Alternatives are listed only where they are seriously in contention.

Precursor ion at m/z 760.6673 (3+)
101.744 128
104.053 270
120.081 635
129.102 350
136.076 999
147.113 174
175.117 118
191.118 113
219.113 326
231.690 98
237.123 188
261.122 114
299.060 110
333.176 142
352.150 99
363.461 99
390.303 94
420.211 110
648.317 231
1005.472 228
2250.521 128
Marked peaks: y1 (147.113) | y3 (333.176) | y4 (420.211) | y6 (648.317) | y9 (1005.472) | b2 (219.113) | y1-18 (129.102) | a2 (191.118) | Imm-M (104.053) | Imm-F (120.081) | Imm-Y (136.076)
Match: FALMNMDGMTYDELDLSGEK (0.90)
PTMs: none
Formula: C97H150N22O35S3
Bond coverage: 6 of 19
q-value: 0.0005
Organism: Bacillus subtilis
Neutral mass: 2278.980 Da
Order not fixed by the main ion series: F1-A2, L3-Y11, D12-L14, D15-L16, G18-E19

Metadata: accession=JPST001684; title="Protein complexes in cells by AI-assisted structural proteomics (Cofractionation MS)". In terms of species, the sample is from Bacillus subtilis subsp. subtilis str. 168. Conditions of this sample: strain: 168. Protease: trypsin. Source instrument: Q Exactive.